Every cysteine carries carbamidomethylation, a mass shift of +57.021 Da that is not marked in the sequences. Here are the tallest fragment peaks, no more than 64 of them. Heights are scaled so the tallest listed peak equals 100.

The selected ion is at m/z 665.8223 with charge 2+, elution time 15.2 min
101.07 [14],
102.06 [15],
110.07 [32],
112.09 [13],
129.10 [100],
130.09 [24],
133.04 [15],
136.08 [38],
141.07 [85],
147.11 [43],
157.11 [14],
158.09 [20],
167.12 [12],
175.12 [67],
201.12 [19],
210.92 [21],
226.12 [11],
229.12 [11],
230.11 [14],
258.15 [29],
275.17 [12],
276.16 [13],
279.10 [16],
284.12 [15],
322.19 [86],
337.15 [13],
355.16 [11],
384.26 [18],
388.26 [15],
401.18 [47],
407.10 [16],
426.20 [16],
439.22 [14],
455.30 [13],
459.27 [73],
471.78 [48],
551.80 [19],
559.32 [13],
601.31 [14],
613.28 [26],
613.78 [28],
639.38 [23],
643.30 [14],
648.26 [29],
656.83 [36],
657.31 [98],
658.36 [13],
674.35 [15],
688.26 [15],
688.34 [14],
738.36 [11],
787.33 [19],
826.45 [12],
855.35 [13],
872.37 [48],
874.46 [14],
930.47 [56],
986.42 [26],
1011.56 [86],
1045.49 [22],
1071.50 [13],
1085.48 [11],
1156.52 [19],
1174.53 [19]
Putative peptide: REDIENDNIGR
How sure: 0.99
Other contenders: none
Modifications: none
Chemical formula: C52H87N19O22
Theoretical neutral mass: 1329.6273 Da
Explained intensity: 33%
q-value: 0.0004
Fragment matches: 657.31 = p-NH3++, 459.27 = y4+, 175.12 = y1+, 930.47 = y8+, 872.37 = b7+, 401.18 = b3+, 986.42 = b8+, 1045.49 = y9+, 158.09 = y1-NH3+, 1156.52 = b10+, 1174.53 = y10+, 102.06 = Imm-E, 157.11 = y1-H2O+, 688.34 = y6+, 643.30 = b5+, 112.09 = Imm-R-NH3, 855.35 = b7-NH3+

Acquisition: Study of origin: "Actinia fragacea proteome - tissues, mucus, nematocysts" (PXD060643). Sampled organism(s): Actinia fragacea. The sample: extract: SDT buffer protein extract, trypsin digest. Enzymatic digestion was performed using trypsin. Instrument: Q Exactive HF; fragmentation: HCD.